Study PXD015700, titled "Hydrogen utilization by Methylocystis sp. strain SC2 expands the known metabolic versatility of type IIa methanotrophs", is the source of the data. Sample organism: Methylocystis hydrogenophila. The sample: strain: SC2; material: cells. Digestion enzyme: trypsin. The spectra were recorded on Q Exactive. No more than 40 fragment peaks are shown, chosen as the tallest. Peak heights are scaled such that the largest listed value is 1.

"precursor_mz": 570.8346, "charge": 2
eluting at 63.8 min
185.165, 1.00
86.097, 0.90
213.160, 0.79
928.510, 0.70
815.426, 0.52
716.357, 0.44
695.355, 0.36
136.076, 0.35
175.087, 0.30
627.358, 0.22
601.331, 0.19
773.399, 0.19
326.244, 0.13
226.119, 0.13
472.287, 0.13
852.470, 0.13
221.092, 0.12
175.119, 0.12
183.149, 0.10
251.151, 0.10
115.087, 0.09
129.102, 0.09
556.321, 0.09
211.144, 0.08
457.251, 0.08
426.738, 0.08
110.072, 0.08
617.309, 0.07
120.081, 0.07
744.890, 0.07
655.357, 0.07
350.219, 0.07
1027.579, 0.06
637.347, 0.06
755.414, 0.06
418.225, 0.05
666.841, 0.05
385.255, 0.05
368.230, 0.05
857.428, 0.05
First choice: IVIVDESPIR
Posterior probability: 0.99
Mods: none; Calculated monoisotopic mass: 1139.6550 Da; Precursor mass error: -0.3 ppm; Explained intensity: 64%; Backbone bonds with an ion: 8 of 9; Residues whose order the peaks leave open: P8-I9
Marked peaks: 86.097 -> imm(L/I), 175.119 -> y1, 183.149 -> internal-PI-CO, 185.165 -> a2, 211.144 -> internal-PI, 213.160 -> b2, 326.244 -> b3, 368.230 -> y3-NH3, 385.255 -> y3, 472.287 -> y4, 601.331 -> y5, 716.357 -> y6, 815.426 -> y7, 928.510 -> y8, 1027.579 -> y9